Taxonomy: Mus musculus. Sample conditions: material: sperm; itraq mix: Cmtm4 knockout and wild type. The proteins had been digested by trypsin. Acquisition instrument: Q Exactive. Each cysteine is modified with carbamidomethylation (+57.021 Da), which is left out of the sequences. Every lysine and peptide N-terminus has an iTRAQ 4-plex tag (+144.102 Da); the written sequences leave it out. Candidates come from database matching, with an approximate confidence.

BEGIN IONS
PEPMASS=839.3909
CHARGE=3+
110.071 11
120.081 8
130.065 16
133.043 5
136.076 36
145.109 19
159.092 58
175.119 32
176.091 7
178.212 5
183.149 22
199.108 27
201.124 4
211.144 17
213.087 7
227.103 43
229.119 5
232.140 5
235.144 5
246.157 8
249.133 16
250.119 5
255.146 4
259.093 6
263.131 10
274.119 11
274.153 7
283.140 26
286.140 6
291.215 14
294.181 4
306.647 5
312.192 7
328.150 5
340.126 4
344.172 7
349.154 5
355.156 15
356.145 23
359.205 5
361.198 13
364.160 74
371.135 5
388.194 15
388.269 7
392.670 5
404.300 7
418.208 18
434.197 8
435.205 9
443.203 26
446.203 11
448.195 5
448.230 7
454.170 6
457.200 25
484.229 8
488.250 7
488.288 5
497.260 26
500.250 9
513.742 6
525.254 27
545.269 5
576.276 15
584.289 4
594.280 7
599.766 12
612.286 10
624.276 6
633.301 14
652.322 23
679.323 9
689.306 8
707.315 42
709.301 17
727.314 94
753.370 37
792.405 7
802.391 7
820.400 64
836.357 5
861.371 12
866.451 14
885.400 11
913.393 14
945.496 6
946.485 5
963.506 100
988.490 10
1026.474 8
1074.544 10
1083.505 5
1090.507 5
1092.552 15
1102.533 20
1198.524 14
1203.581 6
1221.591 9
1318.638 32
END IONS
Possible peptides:
1) EGGHSDWLGDPEEPLTGFSWR, probability 0.99
Modified residues: only the fixed ones | Molecular formula: C110[13C]3H158N29[15N]O36 | Theoretical neutral mass: 2515.1526 Da | Mass error: -0.7 ppm | Bonds covered: 18 of 20 | Source protein: Atlastin-3 (Atl3, Q91YH5) | Location: 89-109 | Protein's organism: Mus musculus | Measured neutral mass: 2515.151 Da | Residues the ladder does not order: G17-F18
Explained peaks: y1 (175.12) | y2 (361.20) | y3 (448.23) | y5 (652.32) | y6 (753.37) | y7 (866.45) | y8 (963.51) | y9 (1092.55) | y10 (1221.59) | y11 (1318.64) | y14++ (802.39) | b1 (274.15) | b3 (388.19) | b4 (525.25) | b4++ (263.13) | b5 (612.29) | b5++ (306.65) | b6 (727.31) | b6++ (364.16) | b7 (913.39) | b7++ (457.20) | b8 (1026.47) | b8++ (513.74) | b9 (1083.51) | b10 (1198.52) | b10++ (599.77) | y2-NH3 (344.17) | y8-H2O (945.50) | y8-NH3 (946.49) | y9-H2O (1074.54) | y10-H2O (1203.58) | b5-H2O (594.28) | b6-H2O (709.30) | b6-H2O++ (355.16) | b7-H2O++ (448.20) | a1 (246.16) | a4 (497.26) | a5 (584.29) | a7 (885.40) | internal PL-CO (183.15) | internal PE-CO (199.11) | internal PL (211.14) | internal DP (213.09) | internal PE (227.10) | internal EE (259.09) | internal SW (274.12) | internal LGD (286.14) | internal PLT-H2O (294.18) | internal PLT (312.19) | internal HSD (340.13) | internal PEE (356.15) | imm. H (110.07) | imm. F (120.08) | imm. W (159.09) | whole tag (145.11)